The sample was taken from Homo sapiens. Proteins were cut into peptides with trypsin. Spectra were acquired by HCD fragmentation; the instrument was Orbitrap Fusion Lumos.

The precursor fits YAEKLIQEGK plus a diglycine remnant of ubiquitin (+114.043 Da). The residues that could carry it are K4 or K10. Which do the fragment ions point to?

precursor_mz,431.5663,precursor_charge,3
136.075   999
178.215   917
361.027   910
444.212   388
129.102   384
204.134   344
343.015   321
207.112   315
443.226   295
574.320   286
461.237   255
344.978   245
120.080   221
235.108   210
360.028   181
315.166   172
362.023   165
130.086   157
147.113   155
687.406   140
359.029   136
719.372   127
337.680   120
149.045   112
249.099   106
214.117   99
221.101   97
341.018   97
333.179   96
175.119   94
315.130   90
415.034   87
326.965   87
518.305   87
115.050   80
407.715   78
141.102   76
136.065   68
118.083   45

YAEK(+114.04)LIQEGK, with K4 as the site. The site that agrees with y2 at 204.134, y4 at 461.237 and y5 at 574.320 is K4 and not K10.

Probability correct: 99%
Fragment assignments: y1-18 at 129.102, y1-17 at 130.086, imm. Y at 136.075, y1 at 147.113, y2 at 204.134, a2 at 207.112, b2 at 235.108, int(QEG) at 315.130, y3-18 at 315.166, y3 at 333.179, y4-18 at 443.226, y4-17 at 444.212, y4 at 461.237, y5 at 574.320, y6 at 687.406, b5 at 719.372